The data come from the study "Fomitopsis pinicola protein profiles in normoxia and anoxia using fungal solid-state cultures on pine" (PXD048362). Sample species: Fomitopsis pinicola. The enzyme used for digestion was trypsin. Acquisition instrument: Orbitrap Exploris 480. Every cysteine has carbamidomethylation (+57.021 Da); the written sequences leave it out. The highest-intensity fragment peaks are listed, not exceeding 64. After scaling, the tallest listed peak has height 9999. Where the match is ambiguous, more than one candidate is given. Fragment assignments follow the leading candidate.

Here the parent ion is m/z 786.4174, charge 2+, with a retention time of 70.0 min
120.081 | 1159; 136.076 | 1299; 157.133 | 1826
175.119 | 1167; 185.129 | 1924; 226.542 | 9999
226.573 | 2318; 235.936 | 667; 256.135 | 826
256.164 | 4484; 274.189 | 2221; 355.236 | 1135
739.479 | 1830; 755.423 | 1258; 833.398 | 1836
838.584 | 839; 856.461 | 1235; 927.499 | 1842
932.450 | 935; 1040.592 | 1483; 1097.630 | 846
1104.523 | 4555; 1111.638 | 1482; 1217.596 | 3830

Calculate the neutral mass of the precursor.
The calculation (m/z − 1.00728) × 2 returns 1570.820 Da.

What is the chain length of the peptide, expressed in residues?
Length: 15 residues.

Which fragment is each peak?
157.133 = a2; 175.119 = y1; 185.129 = b2; 256.164 = b3; 274.189 = y2; 355.236 = b4; 833.398 = y7; 932.450 = y8; 1104.523 = y10; 1217.596 = y11

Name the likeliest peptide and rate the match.
AIAVLGDVSVEEDVR
P(correct): 0.99